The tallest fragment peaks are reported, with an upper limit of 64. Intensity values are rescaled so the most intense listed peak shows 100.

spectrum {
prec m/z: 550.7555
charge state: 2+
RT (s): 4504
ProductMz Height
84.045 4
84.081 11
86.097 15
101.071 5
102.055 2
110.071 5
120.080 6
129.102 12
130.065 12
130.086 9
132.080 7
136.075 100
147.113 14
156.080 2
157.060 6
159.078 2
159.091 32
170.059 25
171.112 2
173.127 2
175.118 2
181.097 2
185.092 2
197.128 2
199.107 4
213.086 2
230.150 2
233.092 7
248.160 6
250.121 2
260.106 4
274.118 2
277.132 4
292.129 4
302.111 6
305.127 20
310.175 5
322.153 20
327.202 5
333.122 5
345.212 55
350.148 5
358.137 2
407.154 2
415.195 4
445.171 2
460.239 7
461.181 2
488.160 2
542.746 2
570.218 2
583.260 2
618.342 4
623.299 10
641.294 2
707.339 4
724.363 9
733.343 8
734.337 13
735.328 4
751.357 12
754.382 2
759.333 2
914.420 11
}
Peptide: WYQYDPTK (99%)
Modified residues: none; Share of listed intensity explained: 66%; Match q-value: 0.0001; Source protein: Acyl-CoA desaturase 1 (OLE1, P21147); Species: Saccharomyces cerevisiae; Residues the ladder does not order: none
Ions assigned: {"Y immonium": 136.075, "y3": 345.212, "W immonium": 159.091, "a2": 322.153, "y1": 147.113, "y6-NH3": 734.337, "y6": 751.357, "y1-H2O": 129.102, "y7": 914.420, "K-NH3 immonium": 84.081, "y5": 623.299, "y1-NH3": 130.086, "y6-H2O": 733.343, "y4": 460.239, "y2": 248.160, "Q immonium": 101.071, "y3-H2O": 327.202, "b2": 350.148, "Q-NH3 immonium": 84.045, "internal-YQ": 292.129, "internal-PT": 199.107, "internal-QYD": 407.154, "b3-NH3": 461.181, "internal-DP-CO": 185.092, "internal-DP": 213.086, "internal-PT-H2O": 181.097, "y2-H2O": 230.150, "internal-YQYD": 570.218, "internal-PT-CO": 171.112}

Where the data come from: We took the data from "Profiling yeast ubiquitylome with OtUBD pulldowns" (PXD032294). Material from Saccharomyces cerevisiae was analysed. Experimental condition: material: whole cell lysate, affinity pulldown eluate; medium: YPD; time: mid-exponential phase. The proteins underwent trypsin digestion. The mass spectrometer was Q Exactive.